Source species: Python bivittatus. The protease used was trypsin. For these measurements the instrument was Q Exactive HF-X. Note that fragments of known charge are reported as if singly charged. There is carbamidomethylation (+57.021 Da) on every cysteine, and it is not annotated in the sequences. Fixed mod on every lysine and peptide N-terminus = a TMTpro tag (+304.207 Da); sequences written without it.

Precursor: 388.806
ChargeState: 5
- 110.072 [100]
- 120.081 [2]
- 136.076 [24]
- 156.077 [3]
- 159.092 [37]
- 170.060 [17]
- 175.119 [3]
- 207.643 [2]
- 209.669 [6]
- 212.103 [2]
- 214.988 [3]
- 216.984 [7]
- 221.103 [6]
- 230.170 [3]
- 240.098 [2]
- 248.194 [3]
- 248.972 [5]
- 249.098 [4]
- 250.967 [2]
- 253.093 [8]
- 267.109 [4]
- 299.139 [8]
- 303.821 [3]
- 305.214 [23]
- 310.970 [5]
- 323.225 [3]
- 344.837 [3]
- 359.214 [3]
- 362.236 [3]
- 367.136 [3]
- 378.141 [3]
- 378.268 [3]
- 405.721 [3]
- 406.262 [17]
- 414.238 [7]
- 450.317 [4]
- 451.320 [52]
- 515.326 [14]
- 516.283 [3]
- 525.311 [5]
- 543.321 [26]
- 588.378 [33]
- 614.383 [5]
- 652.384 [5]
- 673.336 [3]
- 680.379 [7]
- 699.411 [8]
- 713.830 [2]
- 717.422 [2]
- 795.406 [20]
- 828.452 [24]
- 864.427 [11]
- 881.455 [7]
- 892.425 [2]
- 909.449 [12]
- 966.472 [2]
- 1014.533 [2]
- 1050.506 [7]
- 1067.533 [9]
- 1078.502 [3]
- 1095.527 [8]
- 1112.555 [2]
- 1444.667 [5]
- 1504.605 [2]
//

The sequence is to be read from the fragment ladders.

Precursor: m/z 388.806; charge: 5+; neutral mass: 1938.994 Da.

For the y series, read from the C-terminus and start from water plus a proton (19.018):
y1 451.320: +432.302 = K(+304.21)
y2 588.378: +137.058 = H
y3 717.422: +129.044 = E
Step from the final y ion to the whole peptide (MH+): 1222.58 = an unassigned stretch

b ladder, read from the N-terminal end, beginning with a proton (1.007):
b1 406.262: +405.255 = T with the terminal +304.21
b2 543.321: +137.059 = H
b3 680.379: +137.058 = H
b4 795.406: +115.027 = D
b5 909.449: +114.043 = N
b6 1095.527: +186.078 = W

Given the precursor mass, the b ion at 1095.527 and the y ion at 717.422 break bonds that are 128.06 apart: Q

The matching peptide is THHDNWQEHK; 1938.995 Da is its calculated mass.

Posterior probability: 0.99
Matched peaks:
- 110.07: immonium H
- 159.09: immonium W
- 249.10: int. EH-H2O
- 253.09: int. HD
- 267.11: int. EH
- 303.82: b5+++
- 305.21: cleaved tag
- 359.21: y3++
- 367.14: int. HDN
- 378.27: a1
- 406.26: b1
- 414.24: y4-H2O++
- 451.32: y1
- 515.33: a2
- 516.28: y5++
- 525.31: b2-H2O
- 543.32: b2
- 588.38: y2
- 652.38: a3
- 680.38: b3
- 699.41: y3-H2O
- 717.42: y3
- 795.41: b4
- 828.45: y4-NH3
- 881.46: a5
- 892.43: b5-NH3
- 909.45: b5
- 1014.53: y5-NH3
- 1067.53: a6
- 1078.50: b6-NH3
- 1095.53: b6